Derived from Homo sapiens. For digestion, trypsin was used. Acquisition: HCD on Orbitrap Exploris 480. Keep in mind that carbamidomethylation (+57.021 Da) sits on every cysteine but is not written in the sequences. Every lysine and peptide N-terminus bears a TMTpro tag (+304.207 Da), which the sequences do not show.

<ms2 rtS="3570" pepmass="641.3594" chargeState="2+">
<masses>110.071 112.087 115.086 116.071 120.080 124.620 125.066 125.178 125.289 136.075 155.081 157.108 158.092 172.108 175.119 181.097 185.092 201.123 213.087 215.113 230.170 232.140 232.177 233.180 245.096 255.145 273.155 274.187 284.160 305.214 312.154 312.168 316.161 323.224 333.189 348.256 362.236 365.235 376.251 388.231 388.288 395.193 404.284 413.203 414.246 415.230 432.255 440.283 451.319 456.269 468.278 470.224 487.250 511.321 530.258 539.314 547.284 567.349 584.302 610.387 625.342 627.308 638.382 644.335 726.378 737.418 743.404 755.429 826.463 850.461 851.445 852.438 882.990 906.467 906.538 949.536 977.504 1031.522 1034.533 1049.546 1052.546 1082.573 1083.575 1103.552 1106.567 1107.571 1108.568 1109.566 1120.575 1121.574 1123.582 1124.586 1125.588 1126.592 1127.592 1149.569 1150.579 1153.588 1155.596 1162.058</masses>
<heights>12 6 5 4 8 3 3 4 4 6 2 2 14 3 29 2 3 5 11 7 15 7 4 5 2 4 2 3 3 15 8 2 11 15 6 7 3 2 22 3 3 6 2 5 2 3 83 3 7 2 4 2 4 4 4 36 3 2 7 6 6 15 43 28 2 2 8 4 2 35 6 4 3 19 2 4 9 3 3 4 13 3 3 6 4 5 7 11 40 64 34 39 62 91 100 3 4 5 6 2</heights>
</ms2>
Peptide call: AYVPDVTGR
Reliability: 99%
PTMs: only the fixed ones; Calculated monoisotopic mass: 1280.7049 Da; Explained intensity: 38%; Backbone bonds with an ion: 8 of 8; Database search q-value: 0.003; Source protein: Filamin-A (FLNA, P21333); Location: 1607-1615; Neutral mass: 1280.704 Da; Termini: one end was not made by the enzyme; Stretches of unproven order: none
Interpreted peaks: 112.087: imm(R-17); 136.075: imm(Y); 157.108: y1-18; 158.092: y1-17; 175.119: y1; 215.113: y2-17; 232.140: y2; 305.214: intact tag; 312.154: internal-VPD; 316.161: y3-17; 333.189: y3; 348.256: a1; 376.251: b1; 413.203: internal-PDVT; 414.246: y4-18; 415.230: y4-17; 432.255: y4; 470.224: internal-PDVTG; 511.321: a2; 530.258: y5-17; 539.314: b2; 547.284: y5; 610.387: a3; 627.308: y6-17; 638.382: b3; 644.335: y6; 726.378: y7-17; 743.404: y7; 850.461: b5; 906.467: y8; 949.536: b6